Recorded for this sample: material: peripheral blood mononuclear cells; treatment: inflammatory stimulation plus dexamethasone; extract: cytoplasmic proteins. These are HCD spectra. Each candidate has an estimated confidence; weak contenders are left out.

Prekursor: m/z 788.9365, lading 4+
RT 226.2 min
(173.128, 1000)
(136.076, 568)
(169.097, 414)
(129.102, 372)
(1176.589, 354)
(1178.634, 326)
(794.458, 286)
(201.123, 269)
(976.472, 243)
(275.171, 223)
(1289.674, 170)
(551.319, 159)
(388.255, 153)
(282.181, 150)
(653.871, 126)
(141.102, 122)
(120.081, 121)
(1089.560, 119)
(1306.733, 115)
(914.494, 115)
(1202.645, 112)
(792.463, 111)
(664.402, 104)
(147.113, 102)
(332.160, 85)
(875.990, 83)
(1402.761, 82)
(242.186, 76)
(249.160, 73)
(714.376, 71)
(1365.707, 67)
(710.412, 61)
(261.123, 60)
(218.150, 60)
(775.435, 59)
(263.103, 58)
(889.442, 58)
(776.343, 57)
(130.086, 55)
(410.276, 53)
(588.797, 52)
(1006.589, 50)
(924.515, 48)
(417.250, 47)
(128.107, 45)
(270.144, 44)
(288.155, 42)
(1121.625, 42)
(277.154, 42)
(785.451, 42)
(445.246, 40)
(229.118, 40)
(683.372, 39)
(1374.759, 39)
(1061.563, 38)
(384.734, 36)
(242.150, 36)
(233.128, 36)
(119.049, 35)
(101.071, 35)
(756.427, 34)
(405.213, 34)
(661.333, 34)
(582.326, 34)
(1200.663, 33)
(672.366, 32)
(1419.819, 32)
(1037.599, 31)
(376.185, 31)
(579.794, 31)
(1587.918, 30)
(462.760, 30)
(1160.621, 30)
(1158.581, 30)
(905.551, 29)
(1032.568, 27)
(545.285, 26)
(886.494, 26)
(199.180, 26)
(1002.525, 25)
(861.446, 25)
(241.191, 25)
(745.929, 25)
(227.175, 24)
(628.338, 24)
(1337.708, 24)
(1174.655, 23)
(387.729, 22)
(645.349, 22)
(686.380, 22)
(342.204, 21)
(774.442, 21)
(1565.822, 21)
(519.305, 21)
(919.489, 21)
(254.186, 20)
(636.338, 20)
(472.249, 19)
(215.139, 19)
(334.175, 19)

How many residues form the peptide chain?
Residues: 28.

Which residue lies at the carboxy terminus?
The residue is lysine (K).

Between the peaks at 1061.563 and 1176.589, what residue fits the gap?
A difference of 115.026 is observed; it matches aspartate (D), residue mass 115.027.

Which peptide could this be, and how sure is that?
SLSIDRLEFDLLYPAIKGDTIQLYLGAK
Match confidence: 0.99

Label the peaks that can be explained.
173.13  a2
136.08  imm Y
169.10  internal-PA
129.10  y1-H2O
1176.59  b10
1178.63  y11
794.46  y15^2
201.12  b2
275.17  y3
1289.67  b11
551.32  y5
388.26  y4
282.18  internal-PAI
653.87  y12^2
141.10  internal-PA-CO
120.08  imm F
1306.73  y12
914.49  b8
792.46  y7
664.40  y6
147.11  y1
332.16  internal-YPA
875.99  y16^2
1402.76  b12
242.19  internal-IK
249.16  internal-LY-CO
710.41  y13^2
261.12  internal-YP
218.15  y2
775.44  y7-NH3
263.10  internal-FD
130.09  y1-NH3
410.28  internal-PAIK
588.80  b10^2
1006.59  y9
270.14  b3-H2O
288.16  b3
1121.63  y10
277.15  internal-LY
785.45  b7
445.25  internal-LYPA
229.12  internal-ID
1374.76  a12
1061.56  b9
242.15  internal-IQ
233.13  internal-YP-CO
101.07  imm Q
405.21  internal-QLY
582.33  internal-PAIKGD
672.37  b6
1419.82  y13
376.19  internal-FDL
579.79  b10-H2O^2
1587.92  y15
1160.62  y11-H2O
1158.58  b10-H2O
905.55  y8
886.49  a8
199.18  internal-LL-CO
745.93  y14^2
227.18  internal-LL
342.20  internal-DLL
1565.82  b13
636.34  b11-H2O^2
472.25  internal-SIDR
215.14  internal-TI
334.18  internal-YLG

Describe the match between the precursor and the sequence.
The calculated m/z equals 788.9365; accordingly, the error equals 0.0 ppm.

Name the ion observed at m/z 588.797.
The peak at m/z 588.797 belongs to b10^2, i.e. the first 10 residues (SLSIDRLEFD), charge 2+.

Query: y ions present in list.
y1, y2, y3, y4, y5, y6, y7, y8, y9, y10, y11, y12, y13, y14, y15 and y16.